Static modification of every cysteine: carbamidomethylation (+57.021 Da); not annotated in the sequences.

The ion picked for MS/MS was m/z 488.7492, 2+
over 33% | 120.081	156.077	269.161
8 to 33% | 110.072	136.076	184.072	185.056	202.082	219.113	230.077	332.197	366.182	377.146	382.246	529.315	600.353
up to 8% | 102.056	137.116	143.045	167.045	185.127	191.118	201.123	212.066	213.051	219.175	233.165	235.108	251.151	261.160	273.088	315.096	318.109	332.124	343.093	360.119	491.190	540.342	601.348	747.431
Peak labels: 156.077 = y1 +H, 269.161 = y2 +L, 382.246 = y3 +I, 529.315 = y4 +F, 600.353 = y5 +A, 230.077 = b2 +ND, 377.146 = b3 +F, 251.151 = y2-H2O, 212.066 = b2-H2O, 213.051 = b2-NH3, 360.119 = b3-NH3, 202.082 = a2, 191.118 = int. FA-CO, 219.113 = int. FA, 233.165 = int. FI-CO, 261.160 = int. FI, 332.197 = int. AFI, 366.182 = int. FAF, 110.072 = H immonium, 120.081 = F immonium
Best candidate: NDFAFILH - low / NDFAFLLH - low

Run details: Species sampled: Homo sapiens. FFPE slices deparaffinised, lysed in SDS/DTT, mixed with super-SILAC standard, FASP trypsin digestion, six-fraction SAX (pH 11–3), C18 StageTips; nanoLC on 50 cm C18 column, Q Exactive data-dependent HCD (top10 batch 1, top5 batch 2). Experimental condition: material: formalin-fixed paraffin-embedded tumor tissue; clinical group: diffuse large B-cell lymphoma; mixed: patient tumor and super-SILAC cell line standard; extract: tryptic peptides, strong anion exchange fractionation. MS/MS fragmentation: HCD.